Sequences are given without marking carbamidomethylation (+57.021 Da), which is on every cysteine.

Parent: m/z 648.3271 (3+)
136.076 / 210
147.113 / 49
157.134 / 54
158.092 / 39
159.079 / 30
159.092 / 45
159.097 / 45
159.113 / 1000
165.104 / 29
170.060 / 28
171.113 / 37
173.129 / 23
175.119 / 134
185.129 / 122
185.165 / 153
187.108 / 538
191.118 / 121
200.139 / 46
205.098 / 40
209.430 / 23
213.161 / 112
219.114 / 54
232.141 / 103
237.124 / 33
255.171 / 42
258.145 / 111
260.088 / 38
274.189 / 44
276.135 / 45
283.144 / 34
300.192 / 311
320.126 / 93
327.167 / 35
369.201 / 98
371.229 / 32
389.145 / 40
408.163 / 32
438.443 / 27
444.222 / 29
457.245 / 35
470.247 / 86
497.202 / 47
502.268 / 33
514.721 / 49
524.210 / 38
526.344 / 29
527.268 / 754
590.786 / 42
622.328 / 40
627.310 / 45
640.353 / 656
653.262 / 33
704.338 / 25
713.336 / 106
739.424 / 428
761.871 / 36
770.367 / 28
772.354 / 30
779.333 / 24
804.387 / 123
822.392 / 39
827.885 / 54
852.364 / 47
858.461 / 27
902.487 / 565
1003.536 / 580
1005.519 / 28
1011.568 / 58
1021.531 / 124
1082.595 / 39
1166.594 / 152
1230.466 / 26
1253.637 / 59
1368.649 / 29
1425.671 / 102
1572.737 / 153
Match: SVIAFGDSYTYVLGTHGR
P(correct): 0.99
Other contenders: none
Chemical formula: C88H131N23O27
Calculated mass: 1941.9585 Da
Mass error: +0.5 ppm
Intensity explained: 81%
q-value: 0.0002
Fragment matches:
| m/z | ion |
|---|---|
| 175.119 | y1 |
| 232.141 | y2 |
| 369.201 | y3 |
| 470.247 | y4 |
| 527.268 | y5 |
| 640.353 | y6 |
| 739.424 | y7 |
| 902.487 | y8 |
| 1003.536 | y9 |
| 502.268 | y9(2+) |
| 1166.594 | y10 |
| 1253.637 | y11 |
| 627.310 | y11(2+) |
| 1368.649 | y12 |
| 1425.671 | y13 |
| 713.336 | y13(2+) |
| 1572.737 | y14 |
| 822.392 | y15(2+) |
| 187.108 | b2 |
| 300.192 | b3 |
| 371.229 | b4 |
| 158.092 | y1-NH3 |
| 704.338 | y13-H2O(2+) |
| 159.113 | a2 |
| 157.134 | IA-CO internal |
| 171.113 | LG internal |
| 185.129 | IA internal |
| 185.165 | VI-CO internal |
| 191.118 | AF-CO internal |
| 205.098 | FG internal |
| 213.161 | VI internal |
| 219.114 | AF internal |
| 260.088 | GDS internal |
| 276.135 | AFG internal |
| 320.126 | FGD internal |
| 136.076 | imm(Y) |

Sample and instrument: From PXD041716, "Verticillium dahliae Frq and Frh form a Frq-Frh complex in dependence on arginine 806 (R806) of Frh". The biological material was derived from Verticillium dahliae JR2. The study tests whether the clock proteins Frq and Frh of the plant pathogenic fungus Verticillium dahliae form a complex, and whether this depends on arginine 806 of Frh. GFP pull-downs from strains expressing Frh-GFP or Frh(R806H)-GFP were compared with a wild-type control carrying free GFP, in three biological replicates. Mycelia grown 2 days in simulated xylem medium in light; GFP-trap pull-down; chloroform-methanol extraction; trypsin digestion with RapiGest; StageTip cleanup; LC-MS/MS on Q Exactive HF (HCD); MaxQuant/Perseus label-free analysis. Sample details: strain: JR2; material: mycelium; medium: simulated xylem medium; time: 2 days; extract: GFP pull-down eluate. The protease used was trypsin. These spectra were measured on Q Exactive HF. Fragment m/z values are singly charged equivalents where a charge could be assigned, and as recorded otherwise.